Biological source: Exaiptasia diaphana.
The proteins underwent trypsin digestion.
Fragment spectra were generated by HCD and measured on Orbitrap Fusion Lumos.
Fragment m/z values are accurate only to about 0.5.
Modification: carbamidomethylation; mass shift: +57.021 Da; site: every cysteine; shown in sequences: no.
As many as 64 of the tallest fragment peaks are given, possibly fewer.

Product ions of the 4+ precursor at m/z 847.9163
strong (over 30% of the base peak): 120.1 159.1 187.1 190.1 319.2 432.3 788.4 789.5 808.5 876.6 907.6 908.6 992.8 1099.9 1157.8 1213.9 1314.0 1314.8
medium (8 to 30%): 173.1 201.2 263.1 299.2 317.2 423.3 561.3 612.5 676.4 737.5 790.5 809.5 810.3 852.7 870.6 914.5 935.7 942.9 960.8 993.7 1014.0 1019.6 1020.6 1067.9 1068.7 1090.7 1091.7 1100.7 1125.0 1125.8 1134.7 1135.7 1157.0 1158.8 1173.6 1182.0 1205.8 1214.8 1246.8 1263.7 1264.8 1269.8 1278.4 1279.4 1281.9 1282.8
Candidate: DAFDNSIAELDTLDEDKYKDSTLIM[Oxidation]QLLR (prob. 0.99)
PTMs: oxidation on M25; Elemental formula: C146H234N36O54S; Matched intensity: 37%; Protein: 14-3-3 domain-containing protein (A0A913XGI1); Position in protein: 197-225; Residues whose order the peaks leave open: D1-A2, F3-N5, S6-I7, T12-L13, D14-E15, D16-K19, S21-I24, M25-Q26, L27-R29
Peak labels:
mz,ion
201.2,y3^2 +LLR
676.4,y5 +M[Oxidation]Q
1090.7,y9
1205.8,y10 +D
870.6,y14^2
992.8,y16^2 +DE
1099.9,y18^2 +TL
1157.0,y19^2 +D
1213.9,y20^2 +L
1278.4,y21^2 +E
852.7,y21^3
1314.0,y22^2 +A
876.6,y22^3
942.9,y24^3 +SI
187.1,b2 +DA
1173.6,b11-18
159.1,a2
1019.6,b18-18^2 or y26^3
120.1,immonium F
1091.7,y9 iso1